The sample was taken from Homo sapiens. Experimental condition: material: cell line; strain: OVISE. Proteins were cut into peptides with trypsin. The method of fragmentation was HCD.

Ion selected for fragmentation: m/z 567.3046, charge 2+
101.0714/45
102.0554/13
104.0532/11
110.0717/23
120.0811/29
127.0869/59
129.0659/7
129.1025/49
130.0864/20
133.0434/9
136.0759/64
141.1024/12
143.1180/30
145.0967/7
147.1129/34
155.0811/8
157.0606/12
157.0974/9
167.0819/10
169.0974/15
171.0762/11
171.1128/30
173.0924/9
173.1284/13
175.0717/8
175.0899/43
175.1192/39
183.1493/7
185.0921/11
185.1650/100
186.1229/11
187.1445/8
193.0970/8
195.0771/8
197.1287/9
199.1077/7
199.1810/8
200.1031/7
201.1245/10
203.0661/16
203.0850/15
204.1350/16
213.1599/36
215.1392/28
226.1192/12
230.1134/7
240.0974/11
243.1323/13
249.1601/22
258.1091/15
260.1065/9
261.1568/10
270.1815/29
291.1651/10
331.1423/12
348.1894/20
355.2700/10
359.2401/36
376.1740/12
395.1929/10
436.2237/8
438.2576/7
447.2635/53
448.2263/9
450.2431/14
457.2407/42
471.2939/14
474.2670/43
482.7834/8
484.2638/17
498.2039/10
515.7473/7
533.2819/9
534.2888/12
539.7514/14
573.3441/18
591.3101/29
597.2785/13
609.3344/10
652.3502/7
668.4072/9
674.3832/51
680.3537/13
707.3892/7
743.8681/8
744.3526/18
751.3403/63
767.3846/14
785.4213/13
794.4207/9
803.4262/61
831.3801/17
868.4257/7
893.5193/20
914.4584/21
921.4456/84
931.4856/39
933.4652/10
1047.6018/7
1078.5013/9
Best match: LVGIC(cam)GSVGSGK
Conf.: 99%
Mods: carbamidomethylation on C5
Calculated mass: 1132.5910 Da
Intensity explained: 27%
Cleavages seen: 9 of 11
Source protein: ATP-binding cassette sub-family C member 5 (ABCC5, O15440)
Protein positions: 590-601
Protein's organism: Homo sapiens
Ions assigned: 185.1650 a(2), 921.4456 y(10), 751.3403 y(8), 129.1025 y(1)-H2O, 213.1599 b(2), 147.1129 y(1), 591.3101 y(7), 270.1815 b(3), 348.1894 y(4), 130.0864 y(1)-NH3, 204.1350 y(2), 331.1423 GIC(cam) internal, 534.2888 y(6), 376.1740 y(8) 2+, 186.1229 y(2)-H2O, 291.1651 y(3), 133.0434 imm(C(cam))